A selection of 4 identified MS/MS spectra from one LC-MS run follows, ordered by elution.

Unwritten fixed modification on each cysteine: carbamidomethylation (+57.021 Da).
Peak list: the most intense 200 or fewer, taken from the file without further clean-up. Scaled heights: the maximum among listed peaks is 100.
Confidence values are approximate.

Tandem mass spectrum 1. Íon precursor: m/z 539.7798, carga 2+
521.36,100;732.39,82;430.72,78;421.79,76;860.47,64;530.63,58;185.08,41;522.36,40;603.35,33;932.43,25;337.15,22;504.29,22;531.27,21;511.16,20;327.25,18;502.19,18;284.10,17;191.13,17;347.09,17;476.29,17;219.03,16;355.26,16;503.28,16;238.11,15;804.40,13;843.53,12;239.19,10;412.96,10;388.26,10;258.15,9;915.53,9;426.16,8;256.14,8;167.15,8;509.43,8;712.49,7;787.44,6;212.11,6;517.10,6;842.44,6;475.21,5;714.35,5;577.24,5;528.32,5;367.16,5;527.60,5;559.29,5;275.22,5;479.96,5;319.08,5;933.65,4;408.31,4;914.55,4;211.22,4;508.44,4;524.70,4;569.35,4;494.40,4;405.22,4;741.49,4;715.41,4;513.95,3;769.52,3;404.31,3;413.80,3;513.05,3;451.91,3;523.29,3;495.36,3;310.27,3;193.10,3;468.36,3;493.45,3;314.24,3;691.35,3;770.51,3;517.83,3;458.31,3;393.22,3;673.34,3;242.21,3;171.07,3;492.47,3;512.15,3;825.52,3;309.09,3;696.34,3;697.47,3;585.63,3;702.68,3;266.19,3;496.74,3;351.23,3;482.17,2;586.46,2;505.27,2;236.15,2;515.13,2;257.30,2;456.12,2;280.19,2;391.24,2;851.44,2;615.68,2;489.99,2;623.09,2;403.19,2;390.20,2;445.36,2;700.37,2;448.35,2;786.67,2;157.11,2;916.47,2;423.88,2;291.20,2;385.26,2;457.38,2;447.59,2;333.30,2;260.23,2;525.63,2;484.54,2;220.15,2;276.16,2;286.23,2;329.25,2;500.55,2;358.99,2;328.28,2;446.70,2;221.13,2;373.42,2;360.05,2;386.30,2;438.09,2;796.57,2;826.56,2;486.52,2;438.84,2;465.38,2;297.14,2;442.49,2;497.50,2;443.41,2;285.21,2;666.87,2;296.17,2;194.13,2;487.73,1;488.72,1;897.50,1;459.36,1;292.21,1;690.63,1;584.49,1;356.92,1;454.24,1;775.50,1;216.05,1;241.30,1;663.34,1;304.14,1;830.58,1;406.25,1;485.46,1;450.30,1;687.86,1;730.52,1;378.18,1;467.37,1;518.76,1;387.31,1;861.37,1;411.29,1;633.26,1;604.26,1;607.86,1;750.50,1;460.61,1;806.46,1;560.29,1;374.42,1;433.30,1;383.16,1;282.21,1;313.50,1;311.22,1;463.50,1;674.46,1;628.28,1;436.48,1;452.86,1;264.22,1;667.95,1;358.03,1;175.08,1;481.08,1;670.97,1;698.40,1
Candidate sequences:
#1 AFQETNLQK: almost certain, 99%
Precursor mass error: -0.4 ppm
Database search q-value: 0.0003
Source protein: Pyruvate oxidase (poxB, A0A0H3KIX5)
Fragment assignments:
732.39  y6
430.72  y7++
860.47  y7
530.63  p-H2O++
603.35  y5
932.43  b8
504.29  y8++
502.19  y4
191.13  a2
347.09  b3
476.29  b4
219.03  b2
804.40  b7
388.26  y3
258.15  y2-NH3
842.44  y7-H2O
714.35  y6-H2O
577.24  b5
559.29  b5-H2O
275.22  y2
691.35  b6
673.34  b6-H2O
861.37  y7 isotope
604.26  y5 isotope
560.29  b5-H2O isotope
674.46  b6-H2O isotope

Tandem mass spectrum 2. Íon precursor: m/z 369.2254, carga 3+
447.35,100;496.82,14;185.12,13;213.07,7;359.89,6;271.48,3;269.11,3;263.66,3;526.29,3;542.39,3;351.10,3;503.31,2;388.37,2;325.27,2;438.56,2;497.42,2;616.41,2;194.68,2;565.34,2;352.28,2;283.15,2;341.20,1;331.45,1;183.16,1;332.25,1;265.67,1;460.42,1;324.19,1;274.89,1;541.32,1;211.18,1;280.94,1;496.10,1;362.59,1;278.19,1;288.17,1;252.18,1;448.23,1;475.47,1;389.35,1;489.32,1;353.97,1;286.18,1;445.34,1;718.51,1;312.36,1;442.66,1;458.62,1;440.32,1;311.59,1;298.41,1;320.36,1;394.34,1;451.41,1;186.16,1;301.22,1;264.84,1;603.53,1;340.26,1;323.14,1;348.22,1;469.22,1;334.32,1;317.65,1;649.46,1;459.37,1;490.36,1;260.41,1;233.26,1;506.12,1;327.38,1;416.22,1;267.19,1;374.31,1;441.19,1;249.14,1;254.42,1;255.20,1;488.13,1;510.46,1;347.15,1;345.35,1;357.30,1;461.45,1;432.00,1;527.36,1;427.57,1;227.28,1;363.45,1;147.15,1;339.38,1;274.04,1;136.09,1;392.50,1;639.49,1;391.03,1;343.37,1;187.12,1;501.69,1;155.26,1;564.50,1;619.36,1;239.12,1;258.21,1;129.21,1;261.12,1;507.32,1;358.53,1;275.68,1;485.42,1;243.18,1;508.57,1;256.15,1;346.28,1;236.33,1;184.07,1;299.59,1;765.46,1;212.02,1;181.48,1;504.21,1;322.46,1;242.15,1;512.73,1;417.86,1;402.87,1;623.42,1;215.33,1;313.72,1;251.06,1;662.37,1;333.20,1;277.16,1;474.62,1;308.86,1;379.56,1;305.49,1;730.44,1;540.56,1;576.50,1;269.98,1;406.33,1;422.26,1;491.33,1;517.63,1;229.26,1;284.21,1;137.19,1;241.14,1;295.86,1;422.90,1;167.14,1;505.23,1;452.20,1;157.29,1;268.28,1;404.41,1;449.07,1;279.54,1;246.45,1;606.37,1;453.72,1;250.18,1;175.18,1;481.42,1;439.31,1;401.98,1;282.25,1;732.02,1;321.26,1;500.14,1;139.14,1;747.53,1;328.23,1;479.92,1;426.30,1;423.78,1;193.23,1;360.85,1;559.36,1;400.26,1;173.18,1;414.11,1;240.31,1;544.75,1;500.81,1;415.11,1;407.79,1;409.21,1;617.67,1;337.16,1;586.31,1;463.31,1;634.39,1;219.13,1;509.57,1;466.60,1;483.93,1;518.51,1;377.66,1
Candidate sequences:
#1 LVYNIDLKK: almost certain, 99%
Precursor mass error: +0.1 ppm
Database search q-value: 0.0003
Source protein: Uncharacterized protein (NWMN_0364, A0A0H3K685)
Fragment assignments:
447.35  y7++
496.82  y8++
185.12  a2
213.07  b2
359.89  b6++
503.31  y4
388.37  y3
389.35  y3 isotope
504.21  y4 isotope

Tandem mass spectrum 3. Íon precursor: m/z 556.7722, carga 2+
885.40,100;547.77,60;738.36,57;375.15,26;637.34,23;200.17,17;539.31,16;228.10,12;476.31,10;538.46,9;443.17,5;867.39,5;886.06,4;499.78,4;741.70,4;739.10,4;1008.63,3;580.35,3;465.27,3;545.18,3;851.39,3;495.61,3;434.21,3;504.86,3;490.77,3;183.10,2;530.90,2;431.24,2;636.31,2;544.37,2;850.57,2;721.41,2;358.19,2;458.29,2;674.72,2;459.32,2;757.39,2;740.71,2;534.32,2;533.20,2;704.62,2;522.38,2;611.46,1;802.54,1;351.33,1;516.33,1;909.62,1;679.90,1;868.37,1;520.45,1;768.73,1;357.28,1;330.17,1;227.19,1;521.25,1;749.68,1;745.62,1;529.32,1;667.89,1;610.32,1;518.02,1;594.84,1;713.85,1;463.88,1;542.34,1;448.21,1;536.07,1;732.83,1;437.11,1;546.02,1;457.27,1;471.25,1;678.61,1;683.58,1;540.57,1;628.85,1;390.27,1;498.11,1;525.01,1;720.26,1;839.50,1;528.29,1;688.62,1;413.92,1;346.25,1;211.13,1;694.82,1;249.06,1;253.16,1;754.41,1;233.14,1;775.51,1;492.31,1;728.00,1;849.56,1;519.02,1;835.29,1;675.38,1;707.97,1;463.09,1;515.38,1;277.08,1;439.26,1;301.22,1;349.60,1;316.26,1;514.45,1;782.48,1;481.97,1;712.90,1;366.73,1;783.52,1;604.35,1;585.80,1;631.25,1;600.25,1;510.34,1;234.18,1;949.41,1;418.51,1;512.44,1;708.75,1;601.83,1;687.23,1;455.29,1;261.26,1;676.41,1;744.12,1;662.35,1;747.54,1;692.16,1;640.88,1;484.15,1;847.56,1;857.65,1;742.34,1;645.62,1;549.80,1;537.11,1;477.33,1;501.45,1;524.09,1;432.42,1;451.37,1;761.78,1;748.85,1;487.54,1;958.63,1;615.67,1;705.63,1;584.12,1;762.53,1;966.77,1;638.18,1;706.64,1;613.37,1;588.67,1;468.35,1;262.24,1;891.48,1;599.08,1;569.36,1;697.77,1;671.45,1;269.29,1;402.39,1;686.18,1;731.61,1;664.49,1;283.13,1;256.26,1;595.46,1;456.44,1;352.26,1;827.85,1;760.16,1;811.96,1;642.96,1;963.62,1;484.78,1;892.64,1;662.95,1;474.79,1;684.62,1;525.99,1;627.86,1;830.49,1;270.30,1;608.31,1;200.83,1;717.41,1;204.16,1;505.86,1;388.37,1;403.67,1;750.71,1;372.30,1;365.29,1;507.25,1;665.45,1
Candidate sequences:
#1 NLFTGDNFGK: almost certain, 99%
Precursor mass error: +0.0 ppm
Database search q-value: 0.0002
Source protein: Uncharacterized protein (NWMN_2091, A0A0H3KI57)
Fragment assignments:
885.40  y8
547.77  p-H2O++
738.36  y7
375.15  b3
637.34  y6
200.17  a2
228.10  b2
476.31  b4
443.17  y8++
867.39  y8-H2O
499.78  y9++
580.35  y5
465.27  y4
434.21  y8-H2O++
490.77  y9-H2O++
868.37  y8-H2O isotope
477.33  b4 isotope
638.18  y6 isotope

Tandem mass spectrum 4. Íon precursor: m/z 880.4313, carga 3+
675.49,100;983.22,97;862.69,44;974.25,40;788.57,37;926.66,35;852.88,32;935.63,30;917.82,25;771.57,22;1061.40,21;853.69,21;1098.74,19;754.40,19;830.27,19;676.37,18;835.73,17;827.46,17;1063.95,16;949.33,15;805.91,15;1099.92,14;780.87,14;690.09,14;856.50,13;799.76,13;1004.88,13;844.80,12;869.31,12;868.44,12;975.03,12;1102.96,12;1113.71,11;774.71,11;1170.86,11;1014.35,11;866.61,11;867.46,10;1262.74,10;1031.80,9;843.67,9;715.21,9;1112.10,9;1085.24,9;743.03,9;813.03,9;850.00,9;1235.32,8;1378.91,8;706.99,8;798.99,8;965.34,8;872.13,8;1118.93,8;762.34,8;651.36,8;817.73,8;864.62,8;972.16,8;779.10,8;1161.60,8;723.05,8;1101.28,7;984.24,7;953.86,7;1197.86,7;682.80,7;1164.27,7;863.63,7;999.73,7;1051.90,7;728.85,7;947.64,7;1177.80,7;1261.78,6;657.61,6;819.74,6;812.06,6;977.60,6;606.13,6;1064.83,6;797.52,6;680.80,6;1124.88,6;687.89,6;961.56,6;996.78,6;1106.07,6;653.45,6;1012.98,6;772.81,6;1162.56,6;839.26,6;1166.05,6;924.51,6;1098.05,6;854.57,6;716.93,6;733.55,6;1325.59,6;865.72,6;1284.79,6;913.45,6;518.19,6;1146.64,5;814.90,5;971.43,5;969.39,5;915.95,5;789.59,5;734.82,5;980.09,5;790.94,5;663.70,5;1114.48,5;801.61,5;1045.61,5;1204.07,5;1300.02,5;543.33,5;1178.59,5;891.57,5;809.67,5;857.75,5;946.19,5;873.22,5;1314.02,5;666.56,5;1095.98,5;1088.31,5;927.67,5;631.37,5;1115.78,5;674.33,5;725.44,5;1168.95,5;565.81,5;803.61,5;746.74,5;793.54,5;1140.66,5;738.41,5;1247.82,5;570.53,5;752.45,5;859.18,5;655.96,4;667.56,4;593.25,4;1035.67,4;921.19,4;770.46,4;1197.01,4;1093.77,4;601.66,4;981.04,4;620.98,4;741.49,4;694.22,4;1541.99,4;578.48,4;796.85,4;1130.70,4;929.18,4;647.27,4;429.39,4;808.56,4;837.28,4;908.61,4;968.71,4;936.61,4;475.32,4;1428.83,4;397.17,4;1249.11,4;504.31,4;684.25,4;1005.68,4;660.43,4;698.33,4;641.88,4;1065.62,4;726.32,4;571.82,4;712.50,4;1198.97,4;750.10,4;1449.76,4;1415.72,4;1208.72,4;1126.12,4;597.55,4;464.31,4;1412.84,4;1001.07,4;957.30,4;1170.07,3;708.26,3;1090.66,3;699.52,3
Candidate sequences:
#1 HQLSGQGGIQSDGLYYFIPSEQSK: highly likely, 90%
Precursor mass error: +2.2 ppm
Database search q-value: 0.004
Source protein: Cell envelope-related transcriptional attenuator (NWMN_2211, A0A0H3KIE3)
Fragment assignments:
675.49  y6
983.22  b18++
974.25  b18-H2O++
788.57  y7
926.66  b17++
852.88  b16++
935.63  y8
771.57  b15++ or y7-NH3
1098.74  y9
676.37  y6 isotope
1099.92  y9 isotope
690.09  b14++
1031.80  b19++
1378.91  b14
651.36  b6
817.73  y14++
1261.78  y10
789.59  y7 isotope
578.48  y5
936.61  y8 isotope
1208.72  b12

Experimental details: Taxonomy: Staphylococcus aureus subsp. aureus str. Newman. The study examines how a T-box riboswitch and RNase III/RNase J-mediated RNA decay control the methionine biosynthesis operon metICFE-mdh in Staphylococcus aureus. For proteomics, bacteria grown in chemically defined medium without methionine were given methionine and sampled over time, both for label-free protein quantification and for protein half-life determination by a SILAC-style heavy/light arginine and lysine medium switch. The digest was prepared with trypsin. Fragmentation was carried out by CID. Low-resolution MS/MS; allow 0.5 m/z on fragment masses.